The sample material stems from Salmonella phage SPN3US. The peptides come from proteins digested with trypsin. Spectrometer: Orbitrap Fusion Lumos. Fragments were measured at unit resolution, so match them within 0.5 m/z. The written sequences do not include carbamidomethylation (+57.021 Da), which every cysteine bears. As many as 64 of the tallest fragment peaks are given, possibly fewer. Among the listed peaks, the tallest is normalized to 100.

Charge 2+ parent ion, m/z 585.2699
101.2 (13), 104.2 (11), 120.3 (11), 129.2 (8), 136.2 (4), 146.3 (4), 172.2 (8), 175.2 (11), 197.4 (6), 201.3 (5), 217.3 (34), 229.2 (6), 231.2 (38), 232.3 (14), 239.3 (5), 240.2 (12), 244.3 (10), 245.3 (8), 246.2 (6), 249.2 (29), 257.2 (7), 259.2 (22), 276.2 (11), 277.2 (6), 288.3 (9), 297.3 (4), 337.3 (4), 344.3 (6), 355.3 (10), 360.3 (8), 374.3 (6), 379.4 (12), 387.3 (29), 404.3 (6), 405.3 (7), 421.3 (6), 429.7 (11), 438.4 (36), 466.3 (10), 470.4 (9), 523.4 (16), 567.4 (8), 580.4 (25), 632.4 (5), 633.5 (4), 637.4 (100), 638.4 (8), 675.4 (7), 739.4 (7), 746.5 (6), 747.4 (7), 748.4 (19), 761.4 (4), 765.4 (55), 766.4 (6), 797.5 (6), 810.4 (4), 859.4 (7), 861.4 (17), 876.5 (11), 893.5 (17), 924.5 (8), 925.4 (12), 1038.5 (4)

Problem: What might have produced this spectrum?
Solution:
1. EFQQGGGSFGR, probability 0.99

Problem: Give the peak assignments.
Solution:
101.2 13 ?
104.2 11 ?
120.3 11 Imm-F
129.2 8 ?
136.2 4 ?
146.3 4 ?
172.2 8 ?
175.2 11 y1
197.4 6 ?
201.3 5 ?
217.3 34 ?
229.2 6 ?
231.2 38 ?
232.3 14 y2
239.3 5 ?
240.2 12 ?
244.3 10 ?
245.3 8 ?
246.2 6 ?
249.2 29 a2
257.2 7 ?
259.2 22 b2-H2O
276.2 11 ?
277.2 6 b2
288.3 9 ?
297.3 4 ?
337.3 4 ?
344.3 6 ?
355.3 10 ?
360.3 8 ?
374.3 6 ?
379.4 12 y3
387.3 29 b3-H2O
404.3 6 ?
405.3 7 b3
421.3 6 ?
429.7 11 ?
438.4 36 y9-H2O^2
466.3 10 y4
470.4 9 ?
523.4 16 y5
567.4 8 ?
580.4 25 y6
632.4 5 ?
633.5 4 ?
637.4 100 y7
638.4 8 y7 isotope
675.4 7 ?
739.4 7 ?
746.5 6 ?
747.4 7 y8-H2O
748.4 19 y8-NH3
761.4 4 ?
765.4 55 y8
766.4 6 y8 isotope
797.5 6 ?
810.4 4 ?
859.4 7 ?
861.4 17 ?
876.5 11 y9-NH3
893.5 17 y9
924.5 8 ?
925.4 12 ?
1038.5 4 ?

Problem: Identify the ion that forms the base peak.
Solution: The m/z 637.4 peak is y7, meaning the last 7 residues (GGGSFGR), charge 1+.

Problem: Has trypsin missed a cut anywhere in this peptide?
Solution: No missed cleavages.